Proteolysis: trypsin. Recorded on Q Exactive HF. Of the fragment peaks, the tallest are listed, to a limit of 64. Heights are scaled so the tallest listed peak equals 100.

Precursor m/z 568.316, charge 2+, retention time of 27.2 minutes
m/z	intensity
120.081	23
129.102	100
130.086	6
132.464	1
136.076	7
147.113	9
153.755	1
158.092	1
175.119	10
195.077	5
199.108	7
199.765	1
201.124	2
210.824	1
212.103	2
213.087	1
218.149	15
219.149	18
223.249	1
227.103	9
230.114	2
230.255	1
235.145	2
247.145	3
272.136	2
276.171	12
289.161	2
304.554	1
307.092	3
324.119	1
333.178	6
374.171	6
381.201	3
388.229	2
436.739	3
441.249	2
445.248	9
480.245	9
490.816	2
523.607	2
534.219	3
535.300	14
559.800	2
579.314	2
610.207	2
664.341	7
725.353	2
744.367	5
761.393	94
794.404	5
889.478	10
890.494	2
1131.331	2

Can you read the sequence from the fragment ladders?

The precursor at m/z 568.316 with charge 2+ has a neutral mass of 1134.617 Da.

With water plus a proton (19.018) as the starting point, the y ladder from the C-terminus reads:
y1 175.119: +156.101 = R
y2 289.161: +114.042 = N
y3 388.229: +99.068 = V
y4 535.300: +147.071 = F
y5 664.341: +129.041 = E
y6 761.393: +97.052 = P
Final y -> MH+: 374.23 = a gap (residues unknown)

That gives [gap 374.23]PEFVNR; these steps do not settle the rest.

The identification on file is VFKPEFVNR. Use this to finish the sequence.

374.23: VFK, 374.232 by calculation
Its calculated mass is 1134.619 Da, and the precursor gives 1134.617.

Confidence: 99%
Annotated peaks: 120.081 = Imm-F | 158.092 = y(1)-NH3 | 175.119 = y(1) | 199.108 = internal-PE-CO | 219.149 = a(2) | 227.103 = internal-PE | 247.145 = b(2) | 272.136 = y(2)-NH3 | 276.171 = internal-FK | 289.161 = y(2) | 374.171 = internal-PEF | 381.201 = y(6)++ | 388.229 = y(3) | 436.739 = y(7)-NH3++ | 445.248 = y(7)++ | 535.300 = y(4) | 559.800 = parent-NH3++ | 664.341 = y(5) | 744.367 = y(6)-NH3 | 761.393 = y(6)